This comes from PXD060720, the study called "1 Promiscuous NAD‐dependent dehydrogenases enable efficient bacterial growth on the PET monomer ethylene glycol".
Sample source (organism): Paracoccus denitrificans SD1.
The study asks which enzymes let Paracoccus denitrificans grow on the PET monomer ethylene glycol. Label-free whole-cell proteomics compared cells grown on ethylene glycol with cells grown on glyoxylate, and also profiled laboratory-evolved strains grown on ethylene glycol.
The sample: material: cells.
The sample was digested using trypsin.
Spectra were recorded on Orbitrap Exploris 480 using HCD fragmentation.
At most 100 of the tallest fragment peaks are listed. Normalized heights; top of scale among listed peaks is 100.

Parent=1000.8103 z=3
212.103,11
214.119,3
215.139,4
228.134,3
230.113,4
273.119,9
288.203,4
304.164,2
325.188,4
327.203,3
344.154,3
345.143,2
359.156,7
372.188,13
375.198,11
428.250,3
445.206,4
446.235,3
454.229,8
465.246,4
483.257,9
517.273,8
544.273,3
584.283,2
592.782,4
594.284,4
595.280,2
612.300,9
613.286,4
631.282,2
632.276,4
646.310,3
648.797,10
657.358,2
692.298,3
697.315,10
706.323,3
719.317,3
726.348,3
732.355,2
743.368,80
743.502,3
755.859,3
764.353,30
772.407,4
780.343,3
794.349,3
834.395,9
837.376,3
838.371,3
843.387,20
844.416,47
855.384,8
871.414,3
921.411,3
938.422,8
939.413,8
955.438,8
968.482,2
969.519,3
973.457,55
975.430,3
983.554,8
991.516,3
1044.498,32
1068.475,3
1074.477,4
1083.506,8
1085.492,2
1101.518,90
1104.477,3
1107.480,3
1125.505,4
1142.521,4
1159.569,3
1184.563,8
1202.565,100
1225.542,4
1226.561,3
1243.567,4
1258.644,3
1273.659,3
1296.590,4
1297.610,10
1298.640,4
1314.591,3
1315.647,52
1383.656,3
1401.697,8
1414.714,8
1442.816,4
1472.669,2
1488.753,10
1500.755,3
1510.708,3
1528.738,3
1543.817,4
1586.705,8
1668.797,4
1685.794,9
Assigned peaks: 212.103 -> internal PN; 214.119 -> internal NV; 215.139 -> internal IT; 228.134 -> a3; 230.113 -> internal ASA; 273.119 -> internal SAN; 304.164 -> y2; 325.188 -> internal PNL; 327.203 -> internal NVI; 344.154 -> internal ASAN; 345.143 -> internal NET; 359.156 -> internal TGAE; 372.188 -> y7++; 375.198 -> y3; 428.250 -> internal NVIT; 446.235 -> y4; 454.229 -> internal PNLE; 465.246 -> b5-H2O; 483.257 -> b5; 517.273 -> y5; 592.782 -> y12-H2O++; 594.284 -> b6-H2O; 595.280 -> b6-NH3; 612.300 -> b6; 646.310 -> y6; 697.315 -> internal PNLENE; 726.348 -> b7; 743.368 -> y7; 837.376 -> b8-H2O; 844.416 -> y8; 855.384 -> b8; 938.422 -> b9-H2O; 939.413 -> b9-NH3; 955.438 -> y9-H2O; 973.457 -> y9; 1044.498 -> y10; 1083.506 -> y11-H2O; 1101.518 -> y11; 1142.521 -> b10; 1184.563 -> y12-H2O; 1202.565 -> y12; 1225.542 -> b11-H2O; 1243.567 -> b11; 1296.590 -> b12-H2O; 1314.591 -> b12; 1315.647 -> y13; 1414.714 -> y14; 1472.669 -> b14; 1586.705 -> b15; 1685.794 -> b16
Candidate: GTPNLENETWTASANVITGAETPEAAAER
Certainty: firm
Modifications: none
Molecular formula: C126H198N36O49
Calculated mass: 2999.4108 Da
Intensity explained: 75%
From protein: Probable sugar-binding periplasmic protein (Pden_2472, A1B4W5)
Position in protein: 377-405
Residues whose order the peaks leave open: G1-L5, T9-W10, S13-A14, E28-R29